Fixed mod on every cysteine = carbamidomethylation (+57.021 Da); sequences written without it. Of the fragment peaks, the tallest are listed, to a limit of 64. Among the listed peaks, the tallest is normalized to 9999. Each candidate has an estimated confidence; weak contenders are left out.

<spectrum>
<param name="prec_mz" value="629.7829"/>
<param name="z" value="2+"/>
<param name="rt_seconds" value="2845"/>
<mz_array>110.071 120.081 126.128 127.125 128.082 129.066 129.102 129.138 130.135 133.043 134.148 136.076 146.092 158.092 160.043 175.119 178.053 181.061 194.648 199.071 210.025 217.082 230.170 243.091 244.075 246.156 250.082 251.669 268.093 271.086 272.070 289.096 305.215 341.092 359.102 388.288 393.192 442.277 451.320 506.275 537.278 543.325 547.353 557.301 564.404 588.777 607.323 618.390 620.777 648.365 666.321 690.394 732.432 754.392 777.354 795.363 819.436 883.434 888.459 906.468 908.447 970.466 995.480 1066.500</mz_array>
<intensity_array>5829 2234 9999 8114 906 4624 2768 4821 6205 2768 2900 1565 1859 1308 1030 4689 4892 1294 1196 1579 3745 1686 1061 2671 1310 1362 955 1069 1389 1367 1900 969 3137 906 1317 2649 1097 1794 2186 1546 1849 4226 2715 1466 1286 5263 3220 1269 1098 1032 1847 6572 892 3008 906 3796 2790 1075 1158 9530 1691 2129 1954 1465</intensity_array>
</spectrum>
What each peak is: y1 175.119, y2 246.156, y3 393.192, y4 506.275, y5 607.323, y6 754.392, y7 883.434, y8 970.466, b2 289.096, y1-NH3 158.092, y4-CH4SO 442.277, y5-CH4SO 543.325, y6-CH4SO 690.394, y7-CH4SO 819.436, y8-CH4SO 906.468, y9-CH4SO 1066.500, b2-H2O 271.086, b2-NH3 272.070, b3-NH3 359.102, p-H2O^2+ 620.777, immonium F 120.081, immonium C(cam) 133.043
Suggested sequence: QCSEFTLM(ox)AR
Probability: 99%
PTMs: oxidation on M8; Molecular formula: C51H83N15O18S2; Matched intensity: 34%; Cleavages seen: 8 of 9; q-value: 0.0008

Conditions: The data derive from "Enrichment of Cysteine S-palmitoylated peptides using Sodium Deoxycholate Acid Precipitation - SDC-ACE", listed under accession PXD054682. The study covers Acyrthosiphon pisum and Mus musculus. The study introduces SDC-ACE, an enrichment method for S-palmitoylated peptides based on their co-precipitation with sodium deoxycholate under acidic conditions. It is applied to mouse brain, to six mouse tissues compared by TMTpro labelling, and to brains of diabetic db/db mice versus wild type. Carbonate membrane enrichment, NEM blocking of free cysteines, Lys-C/trypsin digestion, TMTpro labelling, SDC acid precipitation, DTT de-palmitoylation and iodoacetamide alkylation, high-pH RP fractionation into 20 fractions; nanoLC C18, Orbitrap Exploris 480, HCD. The protease here was trypsin. Fragmentation technique: HCD.